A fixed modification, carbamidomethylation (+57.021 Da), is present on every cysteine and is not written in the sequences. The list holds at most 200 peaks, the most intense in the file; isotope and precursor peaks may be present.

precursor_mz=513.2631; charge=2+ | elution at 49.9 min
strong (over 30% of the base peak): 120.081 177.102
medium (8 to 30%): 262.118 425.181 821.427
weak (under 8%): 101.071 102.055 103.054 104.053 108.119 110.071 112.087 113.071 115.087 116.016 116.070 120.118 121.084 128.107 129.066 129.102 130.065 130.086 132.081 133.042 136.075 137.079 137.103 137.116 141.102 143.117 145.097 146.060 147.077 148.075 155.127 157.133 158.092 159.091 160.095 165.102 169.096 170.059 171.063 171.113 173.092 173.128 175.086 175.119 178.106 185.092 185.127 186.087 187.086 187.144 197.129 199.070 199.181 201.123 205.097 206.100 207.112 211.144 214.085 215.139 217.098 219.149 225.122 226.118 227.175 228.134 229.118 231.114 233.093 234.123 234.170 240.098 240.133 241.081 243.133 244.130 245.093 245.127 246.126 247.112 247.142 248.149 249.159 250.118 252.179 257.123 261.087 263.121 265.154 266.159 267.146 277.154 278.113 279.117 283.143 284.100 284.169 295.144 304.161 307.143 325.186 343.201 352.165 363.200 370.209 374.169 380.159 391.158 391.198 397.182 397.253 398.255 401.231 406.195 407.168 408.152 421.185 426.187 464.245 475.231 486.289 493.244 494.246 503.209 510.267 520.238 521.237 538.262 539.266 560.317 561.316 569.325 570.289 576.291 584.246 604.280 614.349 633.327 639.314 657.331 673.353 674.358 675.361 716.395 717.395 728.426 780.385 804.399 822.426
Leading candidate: GFFNYIEK[Label:13C(6)15N(2)] (near certain, 99%)
Chemical formula: C44[13C]6H68N8[15N]2O13 | Theoretical neutral mass: 1024.5109 Da | Precursor error: +0.7 ppm | Share of listed intensity explained: 79% | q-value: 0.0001 | Protein: TATA box-binding protein-associated factor RNA polymerase I subunit D (TAF1D, Q9H5J8) | Taxon: Homo sapiens | Measured neutral mass: 1024.512 Da | Residues the ladder does not order: G1-F2
Peaks accounted for:
* 155.127 = y1
* 284.169 = y2
* 397.253 = y3
* 560.317 = y4
* 674.358 = y5
* 821.427 = y6
* 205.097 = b2
* 352.165 = b3
* 137.116 = y1-H2O
* 266.159 = y2-H2O
* 657.331 = y5-NH3
* 804.399 = y6-NH3
* 187.086 = b2-H2O
* 177.102 = a2
* 215.139 = int(IE-CO)
* 225.122 = int(IE-H2O)
* 234.123 = int(FN-CO)
* 243.133 = int(IE)
* 249.159 = int(YI-CO)
* 250.118 = int(NY-CO)
* 262.118 = int(FN)
* 267.146 = int(FF-CO)
* 277.154 = int(YI)
* 278.113 = int(NY)
* 295.144 = int(FF)
* 391.198 = int(NYI)
* 406.195 = int(YIE)
* 425.181 = int(FNY)
* 520.238 = int(NYIE)
* 538.262 = int(FNYI)
* 102.055 = immonium E
* 120.081 = immonium F
* 136.075 = immonium Y
* 121.084 = immonium F M+1
* 137.079 = immonium Y M+1
* 178.106 = a2 M+1
* 206.100 = b2 M+1
* 263.121 = int(FN) M+1
* 279.117 = int(NY) M+1
* 398.255 = y3 M+1
* 426.187 = int(FNY) M+1
* 521.237 = int(NYIE) M+1
* 539.266 = int(FNYI) M+1
* 561.316 = y4 M+1
* 675.361 = y5 M+1
* 822.426 = y6 M+1

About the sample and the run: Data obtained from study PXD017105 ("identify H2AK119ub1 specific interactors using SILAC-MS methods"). The sample derives from Homo sapiens. Sample conditions: strain: HEK293T; material: nuclear extract pull-down; extract: mononucleosome pull-down, in-gel digest; bait: H2AK119ub1 mononucleosome and unmodified H2A mononucleosome mixed. Proteins were proteolysed with trypsin. Which instrument and fragmentation? Q Exactive and HCD.